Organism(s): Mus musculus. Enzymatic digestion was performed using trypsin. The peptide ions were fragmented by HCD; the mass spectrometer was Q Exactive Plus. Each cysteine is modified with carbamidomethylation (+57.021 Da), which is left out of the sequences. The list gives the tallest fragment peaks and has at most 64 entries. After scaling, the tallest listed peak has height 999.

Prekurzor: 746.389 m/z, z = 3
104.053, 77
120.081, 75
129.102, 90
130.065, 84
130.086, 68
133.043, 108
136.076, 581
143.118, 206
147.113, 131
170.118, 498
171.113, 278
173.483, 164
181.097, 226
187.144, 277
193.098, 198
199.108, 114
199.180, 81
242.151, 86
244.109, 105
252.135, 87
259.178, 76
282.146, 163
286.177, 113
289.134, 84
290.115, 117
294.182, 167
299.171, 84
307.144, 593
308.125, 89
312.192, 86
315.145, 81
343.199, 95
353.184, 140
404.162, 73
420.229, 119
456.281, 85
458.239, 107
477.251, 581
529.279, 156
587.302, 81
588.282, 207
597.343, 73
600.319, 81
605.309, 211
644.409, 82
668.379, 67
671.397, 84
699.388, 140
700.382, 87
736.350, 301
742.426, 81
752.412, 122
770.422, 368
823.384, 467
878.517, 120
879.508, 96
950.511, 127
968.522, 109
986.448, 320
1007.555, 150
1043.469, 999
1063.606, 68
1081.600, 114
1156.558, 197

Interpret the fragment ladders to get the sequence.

The 3+ precursor ion, m/z 746.389, has neutral mass 2236.145 Da.

Reading from the C-terminal end, the y series starts at water plus a proton (19.018):
y1 147.113: +128.095 = K
y2 307.144: +160.031 = C(+57.02)
y3 420.229: +113.085 = L/I
y4 477.251: +57.022 = G
y5 605.309: +128.058 = Q
y6 736.350: +131.041 = M
y7 823.384: +87.034 = S
y8 986.448: +163.064 = Y
y9 1043.469: +57.021 = G
y10 1156.558: +113.089 = L/I
Last y -> MH+ (whole peptide): 1080.59 = an unresolved gap

From a start of one proton (1.007), the b ions read from the N-terminal end:
b2 171.113: +170.106 = possibly A + V, or G + L/I (order not shown)
b3 242.151: +71.038 = A
b ion 456.281: +214.130 = possibly L/I + T (order not shown)
b ion 699.388: +243.107 = possibly D + K, or G + W (order not shown)
b ion 770.422: +71.034 = A
b ion 968.522: +198.100 = possibly P + T (order not shown)
b ion 1081.600: +113.078 = L/I

Together the steps give [gap 170.106]A[gap 214.130][gap 243.107]A[gap 198.100]LLGYSMQGLCK, with each open stretch written as its mass. Each L may be isoleucine.

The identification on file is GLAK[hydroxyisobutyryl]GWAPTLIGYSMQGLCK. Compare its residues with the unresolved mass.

Gap 170.106 -> GL (170.106)
Gap 214.130 -> K[hydroxyisobutyryl] (214.132)
Gap 243.107 -> GW (243.101)
Gap 198.100 -> PT (198.100)
The whole peptide comes to 2236.138 Da, against 2236.145 measured.

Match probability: 90%
Ions assigned: 1043.47 y9+, 307.14 y2+, 136.08 imm. Y, 477.25 y4+, 823.38 y7+, 770.42 b7+, 986.45 y8+, 736.35 y6+, 171.11 b2+, 181.10 internal PT-H2O, 605.31 y5+, 588.28 y5-NH3+, 143.12 a2+, 1156.56 y10+, 294.18 internal PTL-H2O, 529.28 internal AK[hydroxyisobutyryl]GW, 699.39 b6+, 147.11 y1+, 950.51 b9-H2O+, 752.41 b7-H2O+, 420.23 y3+, 290.12 y2-NH3+, 199.11 internal PT, 1081.60 b10+, 286.18 internal AK[hydroxyisobutyryl], 968.52 b9+, 133.04 imm. C(cam), 458.24 internal K[hydroxyisobutyryl]GW, 244.11 internal GW, 343.20 internal AK[hydroxyisobutyryl]G, 129.10 y1-H2O+, 308.13 internal GYS, 312.19 internal PTL, 242.15 b3+, 456.28 b4+, 299.17 internal QGL, 289.13 y2-H2O+, 742.43 a7+, 315.15 internal GWA, 104.05 imm. M, 404.16 internal SMQG, 1063.61 b10-H2O+, 130.09 y1-NH3+